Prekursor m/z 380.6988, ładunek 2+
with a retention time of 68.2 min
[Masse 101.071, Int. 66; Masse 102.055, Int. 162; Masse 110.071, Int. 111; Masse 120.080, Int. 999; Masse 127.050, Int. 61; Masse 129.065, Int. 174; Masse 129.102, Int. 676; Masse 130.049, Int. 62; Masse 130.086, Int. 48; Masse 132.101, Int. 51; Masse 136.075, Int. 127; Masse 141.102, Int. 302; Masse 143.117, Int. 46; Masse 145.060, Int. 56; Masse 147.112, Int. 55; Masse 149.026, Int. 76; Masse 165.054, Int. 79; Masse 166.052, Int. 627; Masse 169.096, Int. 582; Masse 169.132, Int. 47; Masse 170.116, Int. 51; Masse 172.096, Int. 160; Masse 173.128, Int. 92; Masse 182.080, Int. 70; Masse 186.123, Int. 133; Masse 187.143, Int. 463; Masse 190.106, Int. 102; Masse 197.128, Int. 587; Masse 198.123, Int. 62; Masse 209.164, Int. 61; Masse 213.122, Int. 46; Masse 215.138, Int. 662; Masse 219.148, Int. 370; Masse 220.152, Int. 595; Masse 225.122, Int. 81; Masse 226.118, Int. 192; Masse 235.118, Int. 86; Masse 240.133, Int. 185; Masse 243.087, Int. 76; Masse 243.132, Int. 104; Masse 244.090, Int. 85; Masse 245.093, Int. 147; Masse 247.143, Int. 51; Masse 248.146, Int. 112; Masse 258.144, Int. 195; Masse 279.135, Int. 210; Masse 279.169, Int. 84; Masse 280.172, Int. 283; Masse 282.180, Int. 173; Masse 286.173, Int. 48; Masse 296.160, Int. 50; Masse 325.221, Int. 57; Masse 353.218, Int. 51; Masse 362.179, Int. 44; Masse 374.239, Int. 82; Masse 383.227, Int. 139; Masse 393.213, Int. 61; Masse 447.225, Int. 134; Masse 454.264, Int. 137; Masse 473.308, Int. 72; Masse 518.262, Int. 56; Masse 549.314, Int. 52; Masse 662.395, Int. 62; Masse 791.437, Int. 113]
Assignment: EIAPALM[Oxidation] - 60%
Peaks accounted for: a2 at 215.138, y1 at 166.052, y2 at 279.135, a1 at 102.055, y4-CH4SO at 383.227, y5-CH4SO at 454.264, y4 at 447.225, b2 at 243.132, b2-H2O at 225.122, b4-H2O at 393.213, y5 at 518.262, b3-H2O at 296.160, a3 at 286.173

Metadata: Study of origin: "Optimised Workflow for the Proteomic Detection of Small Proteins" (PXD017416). The sample originates from Bacillus subtilis subsp. subtilis str. 168. Recorded for this sample: strain: 168 trp+; material: cells (intracellular proteins); extract: Lys-C digest; method: Q Exactive, HCD. Fragment ions were generated by HCD.